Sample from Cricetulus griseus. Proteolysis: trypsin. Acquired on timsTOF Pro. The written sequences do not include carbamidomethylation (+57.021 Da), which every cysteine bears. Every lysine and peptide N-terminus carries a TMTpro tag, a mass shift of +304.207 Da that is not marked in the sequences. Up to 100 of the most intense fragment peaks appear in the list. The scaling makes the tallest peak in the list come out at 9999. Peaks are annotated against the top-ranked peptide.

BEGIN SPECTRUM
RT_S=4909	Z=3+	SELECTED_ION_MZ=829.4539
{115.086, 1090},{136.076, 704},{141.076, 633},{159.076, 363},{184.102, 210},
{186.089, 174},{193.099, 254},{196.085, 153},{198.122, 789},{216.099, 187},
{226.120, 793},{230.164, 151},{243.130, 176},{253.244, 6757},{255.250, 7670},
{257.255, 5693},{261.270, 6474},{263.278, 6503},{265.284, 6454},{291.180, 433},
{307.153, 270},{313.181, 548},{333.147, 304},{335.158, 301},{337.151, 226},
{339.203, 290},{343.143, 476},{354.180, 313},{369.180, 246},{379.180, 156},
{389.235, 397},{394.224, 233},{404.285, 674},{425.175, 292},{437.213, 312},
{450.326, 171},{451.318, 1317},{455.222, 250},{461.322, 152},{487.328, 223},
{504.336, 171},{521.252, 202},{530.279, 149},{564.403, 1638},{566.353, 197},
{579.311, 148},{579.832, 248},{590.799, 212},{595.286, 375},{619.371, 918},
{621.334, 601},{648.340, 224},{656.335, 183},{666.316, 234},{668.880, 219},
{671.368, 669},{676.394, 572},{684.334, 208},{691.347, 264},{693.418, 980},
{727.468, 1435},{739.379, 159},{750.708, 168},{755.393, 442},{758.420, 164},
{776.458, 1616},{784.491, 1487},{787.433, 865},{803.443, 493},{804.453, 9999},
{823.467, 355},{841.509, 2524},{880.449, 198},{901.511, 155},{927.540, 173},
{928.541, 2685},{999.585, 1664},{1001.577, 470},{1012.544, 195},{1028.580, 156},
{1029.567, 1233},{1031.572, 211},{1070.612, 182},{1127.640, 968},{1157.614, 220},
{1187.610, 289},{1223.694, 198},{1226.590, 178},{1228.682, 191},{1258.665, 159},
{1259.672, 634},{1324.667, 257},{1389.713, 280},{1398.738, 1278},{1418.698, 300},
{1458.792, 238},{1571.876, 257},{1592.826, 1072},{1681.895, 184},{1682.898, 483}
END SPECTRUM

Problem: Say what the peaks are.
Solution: 451.318 -> y1 | 564.403 -> y2 | 727.468 -> y3 | 784.491 -> y4 | 841.509 -> y5 | 928.541 -> y6 | 999.585 -> y7 | 1070.612 -> y8 | 1127.640 -> y9 | 1228.682 -> y10 | 1682.898 -> y14 | 404.285 -> b1 | 619.371 -> b3 | 676.394 -> b4 | 804.453 -> b5 | 901.511 -> b6 | 1029.567 -> b7 | 1157.614 -> b8 | 1258.665 -> b9 | 487.328 -> b2-H2O | 787.433 -> b5-NH3 | 1012.544 -> b7-NH3 | 1398.738 -> b11-H2O | 776.458 -> a5 | 216.099 -> ASG internal | 455.222 -> PQQT internal | 136.076 -> imm. Y

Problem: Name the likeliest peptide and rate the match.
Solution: VTNGQPQQTTGAASGGYIK
Probability correct: 99%

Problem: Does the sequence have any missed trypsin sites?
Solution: None present.